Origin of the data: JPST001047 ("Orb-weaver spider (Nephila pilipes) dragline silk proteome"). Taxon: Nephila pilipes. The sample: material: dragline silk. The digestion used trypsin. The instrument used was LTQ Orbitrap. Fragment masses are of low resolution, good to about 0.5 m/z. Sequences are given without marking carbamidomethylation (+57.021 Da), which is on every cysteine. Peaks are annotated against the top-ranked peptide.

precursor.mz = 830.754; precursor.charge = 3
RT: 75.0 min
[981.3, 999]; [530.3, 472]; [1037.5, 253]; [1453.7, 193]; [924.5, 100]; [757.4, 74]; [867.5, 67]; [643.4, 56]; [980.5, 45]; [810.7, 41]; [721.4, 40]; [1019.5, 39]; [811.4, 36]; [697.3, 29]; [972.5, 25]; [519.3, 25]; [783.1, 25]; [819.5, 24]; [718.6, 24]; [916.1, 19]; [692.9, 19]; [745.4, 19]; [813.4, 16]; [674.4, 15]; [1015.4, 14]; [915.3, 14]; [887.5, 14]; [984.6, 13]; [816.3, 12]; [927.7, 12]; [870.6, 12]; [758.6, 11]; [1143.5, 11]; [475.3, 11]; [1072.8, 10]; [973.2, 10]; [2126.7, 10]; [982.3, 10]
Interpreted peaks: 519.3 [b13 2+]; 530.3 [y6]; 643.4 [y7]; 697.3 [b10]; 718.6 [y18-H2O 2+]; 757.4 [y8]; 867.5 [b23 2+]; 924.5 [b12 or b24 2+]; 981.3 [b25 2+]; 1019.5 [b13-H2O]; 1037.5 [b13]; 1453.7 [y18]
Best candidate: IPSGGGGGGGLNIPSGGGGGGGLNIPSGGGR
Est. probability: 90%
Alternative assignments: none found
PTMs: none
Elemental formula: C102H168N36O37
Intensity explained: 83%
Source protein: Uncharacterized protein (NPIL_72661, A0A8X6MMH5)
Organism: Nephila pilipes
Observed mass: 2489.240 Da